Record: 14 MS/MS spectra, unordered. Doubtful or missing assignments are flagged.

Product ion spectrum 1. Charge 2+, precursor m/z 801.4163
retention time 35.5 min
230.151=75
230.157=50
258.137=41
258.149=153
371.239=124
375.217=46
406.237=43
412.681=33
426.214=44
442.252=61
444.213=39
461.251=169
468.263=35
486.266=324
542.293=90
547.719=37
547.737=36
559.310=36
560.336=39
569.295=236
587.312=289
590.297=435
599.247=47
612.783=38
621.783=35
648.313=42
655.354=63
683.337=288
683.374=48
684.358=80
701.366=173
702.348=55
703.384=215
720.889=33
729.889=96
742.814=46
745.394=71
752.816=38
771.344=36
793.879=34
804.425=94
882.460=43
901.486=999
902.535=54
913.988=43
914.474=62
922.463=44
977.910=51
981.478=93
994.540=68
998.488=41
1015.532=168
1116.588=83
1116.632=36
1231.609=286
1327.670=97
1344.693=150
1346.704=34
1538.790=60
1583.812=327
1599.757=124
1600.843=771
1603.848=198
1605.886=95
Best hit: (cam)-SLLDTNPTIESQAR
Assignment confidence: likely
Alternative assignments: none
Neutral mass: 1600.818 Da
What each peak is:
ion	m/z
y8	901.49
y5	590.30
b4	486.27
b5	587.31
y11	1231.61
b5-H2O	569.30
y6	703.38
y4	461.25
y9	1015.53
b2	258.15
y12	1344.69
y12-NH3	1327.67
y7	804.43
y10	1116.59
a2	230.15
b9-H2O	994.54
LDTN internal	444.21

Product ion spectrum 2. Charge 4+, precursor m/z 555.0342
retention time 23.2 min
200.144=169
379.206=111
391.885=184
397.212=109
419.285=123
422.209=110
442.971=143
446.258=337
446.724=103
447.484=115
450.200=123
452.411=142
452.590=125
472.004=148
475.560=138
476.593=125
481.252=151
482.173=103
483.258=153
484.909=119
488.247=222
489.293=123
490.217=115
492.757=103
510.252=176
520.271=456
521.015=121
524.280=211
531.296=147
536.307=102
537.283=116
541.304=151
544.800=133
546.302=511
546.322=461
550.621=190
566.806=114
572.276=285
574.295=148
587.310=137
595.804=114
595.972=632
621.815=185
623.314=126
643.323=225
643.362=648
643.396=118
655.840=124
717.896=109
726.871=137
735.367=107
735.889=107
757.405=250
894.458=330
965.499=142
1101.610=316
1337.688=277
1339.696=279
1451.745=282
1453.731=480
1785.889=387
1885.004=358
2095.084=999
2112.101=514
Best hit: QVVHVDC(cam)IM(cam)LAHNPGGKER
Assignment confidence: long shot
Alternative assignments: QVVHVD(cam)C(cam)IMLAHNPGGKER - long shot; (cam)-QVVHVDC(cam)IMLAHNPGGKER - long shot
The peaks do not settle the modification site.
Neutral mass: 2216.108 Da
What each peak is, assuming the first:
ion	m/z
y6	643.36
b16(3+)	595.97
y5	546.30
b16	1785.89
b4-H2O	446.26
y8	894.46
y7	757.41
a2	200.14
y9(2+)	483.26
y9	965.50
y4	489.29
y7(2+)	379.21

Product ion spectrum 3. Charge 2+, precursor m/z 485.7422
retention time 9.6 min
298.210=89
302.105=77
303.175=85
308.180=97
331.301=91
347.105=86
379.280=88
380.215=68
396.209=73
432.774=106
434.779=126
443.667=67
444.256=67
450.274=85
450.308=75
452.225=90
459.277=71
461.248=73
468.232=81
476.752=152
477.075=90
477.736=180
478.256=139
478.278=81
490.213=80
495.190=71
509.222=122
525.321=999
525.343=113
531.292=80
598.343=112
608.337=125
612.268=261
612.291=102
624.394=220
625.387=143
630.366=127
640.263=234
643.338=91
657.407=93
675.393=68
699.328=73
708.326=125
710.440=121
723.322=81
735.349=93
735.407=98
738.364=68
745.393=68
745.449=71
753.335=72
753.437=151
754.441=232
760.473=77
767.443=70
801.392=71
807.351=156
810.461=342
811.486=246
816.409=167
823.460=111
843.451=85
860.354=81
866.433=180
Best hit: C(cam)GEVGHLAK
Assignment confidence: near certain
Alternative assignments: none
Elemental formula: C40H67N13O13S
Monoisotopic mass: 969.4702 Da
Matched intensity: 32%
Neutral mass: 969.470 Da
Cleavage: one end was not made by the enzyme
What each peak is:
ion	m/z
y5	525.32
y8	810.46
a6	612.27
b6	640.26
y6	624.39
p-H2O(2+)	476.75
y7	753.44
b7-H2O	735.35
b3	347.11
b7	753.34

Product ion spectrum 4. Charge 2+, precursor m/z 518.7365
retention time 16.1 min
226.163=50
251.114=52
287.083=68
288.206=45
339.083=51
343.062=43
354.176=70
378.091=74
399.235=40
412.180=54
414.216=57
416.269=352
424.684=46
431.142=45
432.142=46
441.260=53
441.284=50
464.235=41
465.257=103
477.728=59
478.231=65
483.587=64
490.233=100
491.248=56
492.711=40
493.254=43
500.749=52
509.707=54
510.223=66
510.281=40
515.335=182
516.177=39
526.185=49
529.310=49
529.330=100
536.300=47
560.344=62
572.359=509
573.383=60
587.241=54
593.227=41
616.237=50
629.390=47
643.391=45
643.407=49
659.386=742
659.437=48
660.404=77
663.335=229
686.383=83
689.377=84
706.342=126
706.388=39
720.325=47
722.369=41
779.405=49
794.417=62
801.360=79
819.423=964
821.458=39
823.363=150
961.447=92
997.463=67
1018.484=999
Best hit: GC(cam)C(cam)SGVQRL
Assignment confidence: near certain
Alternative assignments: none
Elemental formula: C39H69N15O14S2
Monoisotopic mass: 1035.4590 Da
Matched intensity: 44%
Protein's organism: Arabidopsis thaliana
Neutral mass: 1035.458 Da
Cleavage: one end was not made by the enzyme
What each peak is:
ion	m/z
y7	819.42
y6	659.39
y5	572.36
y3	416.27
y4	515.34
y8(2+)	490.23
y8-H2O	961.45
b3	378.09
p-NH3(2+)	510.22
GVQR internal	441.26
y2	288.21
y3-NH3	399.24

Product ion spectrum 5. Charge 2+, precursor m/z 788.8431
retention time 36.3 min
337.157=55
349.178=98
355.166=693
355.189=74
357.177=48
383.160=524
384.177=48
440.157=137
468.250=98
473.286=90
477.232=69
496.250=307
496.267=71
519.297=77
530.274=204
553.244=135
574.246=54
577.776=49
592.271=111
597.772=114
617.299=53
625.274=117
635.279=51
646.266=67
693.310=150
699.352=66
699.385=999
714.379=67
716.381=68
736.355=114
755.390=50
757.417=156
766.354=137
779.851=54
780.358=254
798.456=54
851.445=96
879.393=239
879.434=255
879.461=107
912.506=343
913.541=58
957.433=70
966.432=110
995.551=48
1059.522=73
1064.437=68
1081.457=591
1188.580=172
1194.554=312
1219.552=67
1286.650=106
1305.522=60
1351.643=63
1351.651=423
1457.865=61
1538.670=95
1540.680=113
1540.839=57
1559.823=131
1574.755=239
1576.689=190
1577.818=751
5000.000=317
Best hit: no reliable match
Neutral mass: 1575.672 Da

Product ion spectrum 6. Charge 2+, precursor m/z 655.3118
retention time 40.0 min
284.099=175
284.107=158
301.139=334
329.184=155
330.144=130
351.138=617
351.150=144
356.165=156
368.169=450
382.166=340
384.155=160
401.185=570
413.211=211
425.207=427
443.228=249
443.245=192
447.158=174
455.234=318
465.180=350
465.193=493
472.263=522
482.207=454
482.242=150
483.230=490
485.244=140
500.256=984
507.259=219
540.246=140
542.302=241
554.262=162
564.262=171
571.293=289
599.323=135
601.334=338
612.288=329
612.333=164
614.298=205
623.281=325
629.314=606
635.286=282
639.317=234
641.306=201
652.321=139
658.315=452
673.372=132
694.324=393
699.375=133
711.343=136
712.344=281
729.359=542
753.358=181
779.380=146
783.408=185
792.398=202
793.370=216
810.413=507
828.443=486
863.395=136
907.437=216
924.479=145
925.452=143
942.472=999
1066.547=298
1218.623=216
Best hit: ASQNVGTNVAWY
Assignment confidence: very likely
Alternative assignments: none
Elemental formula: C58H84N16O19
Monoisotopic mass: 1308.6099 Da
Matched intensity: 31%
Neutral mass: 1308.609 Da
Cleavage: one end was not made by the enzyme
What each peak is:
ion	m/z
b10	942.47
b5	500.26
b4	401.19
b5-NH3	483.23
b7	658.32
y2	368.17
y5-NH3	635.29
y7-NH3	793.37
b7-NH3	641.31
y6	753.36
b4-NH3	384.16
b5-H2O	482.24
b10-H2O	924.48
b10-NH3	925.45
b6-NH3	540.25
y5	652.32
SQN internal	330.14

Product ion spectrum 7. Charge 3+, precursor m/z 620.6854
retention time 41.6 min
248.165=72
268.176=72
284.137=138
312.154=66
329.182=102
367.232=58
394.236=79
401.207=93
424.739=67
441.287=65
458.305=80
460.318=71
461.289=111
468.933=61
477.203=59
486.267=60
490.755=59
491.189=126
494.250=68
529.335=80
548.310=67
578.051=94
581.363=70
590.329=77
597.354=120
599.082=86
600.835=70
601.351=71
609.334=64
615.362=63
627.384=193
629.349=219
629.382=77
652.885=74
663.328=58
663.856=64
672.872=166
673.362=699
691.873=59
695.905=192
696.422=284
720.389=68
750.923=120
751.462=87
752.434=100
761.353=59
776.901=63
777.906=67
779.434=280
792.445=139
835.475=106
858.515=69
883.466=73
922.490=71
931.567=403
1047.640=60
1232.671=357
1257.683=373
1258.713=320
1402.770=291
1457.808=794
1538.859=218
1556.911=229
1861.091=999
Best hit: AGDLLHK(cam)FGVHVAPITK
Assignment confidence: likely
Alternative assignments: AGDLLH(cam)KFGVHVAPITK - long shot
The peaks do not settle the modification site.
Neutral mass: 1859.034 Da
What each peak is, assuming the first:
ion	m/z
b11	1232.67
b13	1402.77
y11(2+)	627.38
y12(2+)	695.91
b7	792.45
y9(2+)	461.29
y13(2+)	752.43
y4	458.31
y5	529.34
y2	248.17
b8-NH3	922.49
b10(2+)	548.31

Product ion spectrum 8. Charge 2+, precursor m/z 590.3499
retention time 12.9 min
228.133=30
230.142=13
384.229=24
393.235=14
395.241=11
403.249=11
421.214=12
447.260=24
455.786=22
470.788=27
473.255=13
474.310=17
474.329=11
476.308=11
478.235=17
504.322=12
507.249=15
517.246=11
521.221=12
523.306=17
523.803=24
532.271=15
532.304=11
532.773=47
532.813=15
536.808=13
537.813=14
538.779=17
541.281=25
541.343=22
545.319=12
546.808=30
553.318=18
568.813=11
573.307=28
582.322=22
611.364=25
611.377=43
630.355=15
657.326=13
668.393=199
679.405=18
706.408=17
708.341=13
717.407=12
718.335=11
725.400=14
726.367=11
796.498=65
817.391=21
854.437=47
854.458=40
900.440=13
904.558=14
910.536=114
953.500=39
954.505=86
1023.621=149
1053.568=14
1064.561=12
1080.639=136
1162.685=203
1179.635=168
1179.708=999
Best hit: VGLNKGHVVTR
Assignment confidence: near certain
Alternative assignments: none
Elemental formula: C51H90N18O14
Monoisotopic mass: 1178.6884 Da
Matched intensity: 54%
Neutral mass: 1178.685 Da
Cleavage: one end was not made by the enzyme
What each peak is:
ion	m/z
p	1179.71
y6	668.39
y9	1023.62
y10	1080.64
y8	910.54
y5	611.36
y8-NH3(2+)	447.26
b4	384.23
b7	706.41
y4	474.31

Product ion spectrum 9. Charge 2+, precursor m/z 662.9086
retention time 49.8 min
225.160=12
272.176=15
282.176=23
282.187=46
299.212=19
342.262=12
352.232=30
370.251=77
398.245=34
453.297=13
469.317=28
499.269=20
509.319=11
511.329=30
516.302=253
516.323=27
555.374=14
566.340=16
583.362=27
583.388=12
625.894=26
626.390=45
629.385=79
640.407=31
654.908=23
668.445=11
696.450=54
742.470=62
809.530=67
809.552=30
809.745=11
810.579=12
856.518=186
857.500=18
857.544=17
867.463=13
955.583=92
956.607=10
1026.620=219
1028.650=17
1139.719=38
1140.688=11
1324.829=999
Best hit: K(cam)LAVNLIPFPR
Assignment confidence: toss-up
Alternative assignments: (cam)-KLAVNLIPFPR - long shot
The peaks do not settle the modification site.
Neutral mass: 1323.803 Da
What each peak is, assuming the first:
ion	m/z
p	1324.83
y4	516.30
y9	1026.62
y7	856.52
y8	955.58
y5	629.39
b3	370.25
b7	809.53
y6	742.47
b6	696.45
b2-NH3	282.19
y10	1139.72
LAVN internal	398.25
b3-H2O	352.23
b4	469.32
b5	583.36
y4-NH3	499.27
b2	299.21
b5-NH3	566.34
y2	272.18

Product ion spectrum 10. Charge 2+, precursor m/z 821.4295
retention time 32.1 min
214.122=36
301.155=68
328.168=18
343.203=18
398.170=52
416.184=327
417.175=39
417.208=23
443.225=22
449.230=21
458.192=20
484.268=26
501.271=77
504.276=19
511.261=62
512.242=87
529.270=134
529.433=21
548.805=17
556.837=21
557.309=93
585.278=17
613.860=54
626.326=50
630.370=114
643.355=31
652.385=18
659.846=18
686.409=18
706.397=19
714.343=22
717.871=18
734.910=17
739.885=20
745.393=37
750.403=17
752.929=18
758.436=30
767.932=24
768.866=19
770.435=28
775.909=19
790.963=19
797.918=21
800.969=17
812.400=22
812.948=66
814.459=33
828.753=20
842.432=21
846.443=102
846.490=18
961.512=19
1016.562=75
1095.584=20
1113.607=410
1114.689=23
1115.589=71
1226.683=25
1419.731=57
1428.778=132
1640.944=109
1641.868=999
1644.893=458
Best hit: (cam)-GVSDLPGLTDTEKPR
Assignment confidence: likely
Alternative assignments: none
Neutral mass: 1640.844 Da
What each peak is:
ion	m/z
p	1641.87
y10	1113.61
b4	416.18
b5	529.27
y5	630.37
y7	846.44
y10(2+)	557.31
a5	501.27
b3	301.16
b5-H2O	511.26
b4-H2O	398.17
b6	626.33
y6	745.39
b2	214.12
y11	1226.68

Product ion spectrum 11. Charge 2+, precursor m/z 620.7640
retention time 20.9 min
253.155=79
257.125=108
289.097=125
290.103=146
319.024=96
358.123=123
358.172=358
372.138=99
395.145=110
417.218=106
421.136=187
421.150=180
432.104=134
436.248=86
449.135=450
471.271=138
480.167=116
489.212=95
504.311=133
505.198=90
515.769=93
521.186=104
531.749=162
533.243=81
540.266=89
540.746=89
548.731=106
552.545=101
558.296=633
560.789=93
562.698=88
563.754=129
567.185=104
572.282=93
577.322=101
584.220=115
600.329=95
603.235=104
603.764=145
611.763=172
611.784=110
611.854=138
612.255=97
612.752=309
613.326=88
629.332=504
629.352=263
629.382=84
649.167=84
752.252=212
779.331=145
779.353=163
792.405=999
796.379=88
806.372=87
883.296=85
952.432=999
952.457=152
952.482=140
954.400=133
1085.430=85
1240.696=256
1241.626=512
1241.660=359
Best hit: C(cam)QC(cam)YASLTTH
Assignment confidence: very likely
Alternative assignments: none
Elemental formula: C50H77N15O18S2
Monoisotopic mass: 1239.5012 Da
Matched intensity: 45%
Neutral mass: 1239.513 Da
Cleavage: one end was not made by the enzyme
What each peak is:
ion	m/z
y7	792.41
y8	952.43
y5	558.30
y6	629.33
b3	449.14
y3	358.17
b6-H2O	752.25
a3	421.14
p-H2O(2+)	611.76
y9-H2O(2+)	531.75
b3-NH3	432.10
b2	289.10
y2	257.13
p-NH3(2+)	612.26
y9(2+)	540.75
b9	1085.43

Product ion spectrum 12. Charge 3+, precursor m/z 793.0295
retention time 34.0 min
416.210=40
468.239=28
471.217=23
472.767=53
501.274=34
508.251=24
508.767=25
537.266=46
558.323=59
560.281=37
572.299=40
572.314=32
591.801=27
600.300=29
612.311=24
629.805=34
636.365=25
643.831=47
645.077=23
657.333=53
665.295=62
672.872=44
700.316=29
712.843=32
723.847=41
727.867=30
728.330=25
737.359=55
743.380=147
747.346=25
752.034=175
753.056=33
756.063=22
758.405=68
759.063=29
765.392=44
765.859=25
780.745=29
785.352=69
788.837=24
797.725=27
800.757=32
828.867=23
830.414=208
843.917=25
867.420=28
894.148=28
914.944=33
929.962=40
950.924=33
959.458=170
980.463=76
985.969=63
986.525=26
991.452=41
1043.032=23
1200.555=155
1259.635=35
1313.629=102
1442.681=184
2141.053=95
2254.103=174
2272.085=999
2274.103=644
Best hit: MGINPIM(ox)MSAGE(cam)LESGNAGEPAK
Assignment confidence: long shot
Alternative assignments: MGINPIMM(ox)SAGE(cam)LESGNAGEPAK - long shot
The peaks do not settle the modification site.
Neutral mass: 2376.067 Da
What each peak is, assuming the first:
ion	m/z
y9	830.41
y10	959.46
y8	743.38
y15(2+)	737.36
b9	991.45
b4	416.21
y12(2+)	629.81
y5	501.27
y6	572.31

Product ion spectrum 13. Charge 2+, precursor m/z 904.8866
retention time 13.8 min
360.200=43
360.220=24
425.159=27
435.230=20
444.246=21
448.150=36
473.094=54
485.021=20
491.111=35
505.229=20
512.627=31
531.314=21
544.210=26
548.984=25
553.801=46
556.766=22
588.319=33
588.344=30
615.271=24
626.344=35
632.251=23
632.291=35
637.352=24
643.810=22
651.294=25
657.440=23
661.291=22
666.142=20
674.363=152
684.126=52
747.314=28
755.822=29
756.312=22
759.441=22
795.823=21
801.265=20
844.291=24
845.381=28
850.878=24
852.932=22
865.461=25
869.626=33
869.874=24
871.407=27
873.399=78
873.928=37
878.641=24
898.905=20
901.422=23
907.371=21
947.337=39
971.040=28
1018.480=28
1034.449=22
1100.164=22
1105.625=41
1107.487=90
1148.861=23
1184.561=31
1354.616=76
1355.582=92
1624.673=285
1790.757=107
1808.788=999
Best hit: unknown
Neutral mass: 1807.759 Da

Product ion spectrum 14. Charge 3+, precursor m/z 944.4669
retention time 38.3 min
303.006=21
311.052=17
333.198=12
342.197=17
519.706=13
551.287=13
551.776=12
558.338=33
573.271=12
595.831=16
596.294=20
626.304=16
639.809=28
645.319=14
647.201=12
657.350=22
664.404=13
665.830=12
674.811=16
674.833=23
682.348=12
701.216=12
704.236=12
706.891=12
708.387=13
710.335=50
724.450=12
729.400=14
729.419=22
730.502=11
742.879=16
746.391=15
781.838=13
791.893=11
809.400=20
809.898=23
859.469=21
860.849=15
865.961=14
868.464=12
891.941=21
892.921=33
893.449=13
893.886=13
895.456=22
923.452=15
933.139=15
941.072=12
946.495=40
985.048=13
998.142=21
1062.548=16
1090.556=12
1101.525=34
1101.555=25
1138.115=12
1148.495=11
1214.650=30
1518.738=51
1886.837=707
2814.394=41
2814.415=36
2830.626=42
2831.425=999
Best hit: NN(deam)GTIIRYDDNAAVVIDQEGNPKGTR
Assignment confidence: likely
Alternative assignments: N(deam)NGTIIRYDDNAAVVIDQEGNPKGTR - long shot; NNGTIIRYDDN(deam)AAVVIDQEGNPKGTR - long shot
The peaks do not settle the modification site.
Protein's organism: Arabidopsis thaliana
Neutral mass: 2830.379 Da
What each peak is, assuming the first:
ion	m/z
b14	1518.74
b13(2+)	710.34
y10	1101.53
y5	558.34
b15(2+) iso1	809.90
y12(2+)	657.35
b6-H2O	596.29
b15(2+)	809.40
b12(2+)	674.81
b17(2+)	923.45
y7	729.40
b10-H2O(2+)	573.27
y13(2+)	706.89

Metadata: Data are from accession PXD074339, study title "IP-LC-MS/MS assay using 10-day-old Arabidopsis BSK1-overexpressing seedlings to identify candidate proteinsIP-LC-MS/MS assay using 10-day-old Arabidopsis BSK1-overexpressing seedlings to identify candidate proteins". The sample derives from Arabidopsis thaliana. Recorded for this sample: material: seedlings; time: 10 days; extract: anti-GFP immunoprecipitation. Protease for the digest: trypsin. Instrument used: timsTOF Pro. Fragmentation used: CID.